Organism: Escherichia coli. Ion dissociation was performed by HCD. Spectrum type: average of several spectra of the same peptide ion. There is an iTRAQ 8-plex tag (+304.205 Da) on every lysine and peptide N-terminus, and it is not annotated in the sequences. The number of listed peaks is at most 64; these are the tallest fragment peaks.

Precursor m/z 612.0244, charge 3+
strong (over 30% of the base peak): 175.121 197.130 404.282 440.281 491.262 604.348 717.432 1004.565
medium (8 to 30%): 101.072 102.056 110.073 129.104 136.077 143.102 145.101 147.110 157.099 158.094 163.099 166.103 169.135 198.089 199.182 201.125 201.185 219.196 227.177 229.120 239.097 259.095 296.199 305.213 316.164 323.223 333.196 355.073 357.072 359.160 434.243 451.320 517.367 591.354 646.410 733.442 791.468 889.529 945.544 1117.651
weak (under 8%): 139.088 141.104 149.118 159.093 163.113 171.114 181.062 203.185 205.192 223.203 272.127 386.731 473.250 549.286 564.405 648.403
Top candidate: VLESGVDILIGTTGR
Reliability: 0.99
Alternatives: nothing close
Modified residues: only the fixed ones
Molecular formula: C73[13C]7H140N21[15N]O26
Matched intensity: 59%
Backbone bonds with an ion: 12 of 14
From protein: ATP-dependent RNA helicase RhlB (rhlB, P0A8J8)
Residues whose order the peaks leave open: G5-V6, T13-G14
Peak annotations: 102.056 (imm. E), 129.104 (int GV-CO), 157.099 (int GV), 158.094 (y1-NH3), 171.114 (int IG), 175.121 (y1), 199.182 (int IL-CO), 201.125 (int DI-CO), 227.177 (int IL), 229.120 (int DI), 272.127 (int GVD), 305.213 (intact tag), 316.164 (y3-NH3), 333.196 (y3), 359.160 (int SGVD), 404.282 (b1), 434.243 (y4), 473.250 (y5-H2O), 491.262 (y5), 517.367 (b2), 604.348 (y6), 646.410 (b3), 717.432 (y7), 733.442 (b4), 889.529 (b6), 945.544 (y9), 1004.565 (b7), 1117.651 (b8)